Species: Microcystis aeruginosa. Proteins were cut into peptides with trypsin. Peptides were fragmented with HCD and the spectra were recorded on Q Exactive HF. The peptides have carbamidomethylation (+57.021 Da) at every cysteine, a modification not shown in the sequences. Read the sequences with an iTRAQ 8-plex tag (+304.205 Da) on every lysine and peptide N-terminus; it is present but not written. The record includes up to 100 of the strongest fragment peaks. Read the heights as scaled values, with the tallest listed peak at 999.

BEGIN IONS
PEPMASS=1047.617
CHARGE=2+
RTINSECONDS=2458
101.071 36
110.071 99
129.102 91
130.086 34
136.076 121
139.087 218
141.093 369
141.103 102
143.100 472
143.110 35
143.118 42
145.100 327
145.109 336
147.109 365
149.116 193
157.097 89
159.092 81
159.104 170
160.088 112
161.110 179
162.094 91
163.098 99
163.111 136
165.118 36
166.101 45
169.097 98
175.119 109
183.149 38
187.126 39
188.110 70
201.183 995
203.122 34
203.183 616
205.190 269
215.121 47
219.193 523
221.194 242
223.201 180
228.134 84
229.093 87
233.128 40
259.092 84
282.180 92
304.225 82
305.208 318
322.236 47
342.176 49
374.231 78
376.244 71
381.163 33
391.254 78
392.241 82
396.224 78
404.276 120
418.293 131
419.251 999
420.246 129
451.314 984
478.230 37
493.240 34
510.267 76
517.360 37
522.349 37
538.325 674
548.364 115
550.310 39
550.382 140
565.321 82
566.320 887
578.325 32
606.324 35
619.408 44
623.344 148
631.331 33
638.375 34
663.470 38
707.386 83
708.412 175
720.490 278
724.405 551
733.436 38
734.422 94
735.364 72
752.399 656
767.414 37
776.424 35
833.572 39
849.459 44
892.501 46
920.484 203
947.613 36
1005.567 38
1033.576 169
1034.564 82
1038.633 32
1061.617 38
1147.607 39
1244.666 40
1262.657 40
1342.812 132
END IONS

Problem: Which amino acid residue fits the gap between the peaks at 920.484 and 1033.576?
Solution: Taking the difference yields 113.092, in agreement with leucine or isoleucine (L/I), residue mass 113.084.

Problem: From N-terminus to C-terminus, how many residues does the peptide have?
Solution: Residues: 13.

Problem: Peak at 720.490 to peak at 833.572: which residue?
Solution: The gap comes to 113.082. The residue that fits is leucine or isoleucine (L/I), residue mass 113.084.

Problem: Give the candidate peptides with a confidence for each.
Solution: NFWPAINNIGLVK
Conf.: 99%

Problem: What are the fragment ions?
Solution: 451.314 [y1+], 550.382 [y2+], 663.470 [y3+], 720.490 [y4+], 833.572 [y5+], 947.613 [y6+], 1342.812 [y10+], 419.251 [b1+], 566.320 [b2+], 752.399 [b3+], 849.459 [b4+], 920.484 [b5+], 1033.576 [b6+], 1147.607 [b7+], 735.364 [b3-NH3+], 391.254 [a1+], 538.325 [a2+], 724.405 [a3+], 282.180 [int. PAI], 342.176 [int. INN], 396.224 [int. PAIN], 510.267 [int. PAINN], 623.344 [int. PAINNI], 159.092 [immonium W], 305.208 [cleaved tag]

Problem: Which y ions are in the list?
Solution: y1, y2, y3, y4, y5, y6 and y10.

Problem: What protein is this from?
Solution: Tetratricopeptide repeat protein (MAE_31180, B0JL01), residues 141 to 153.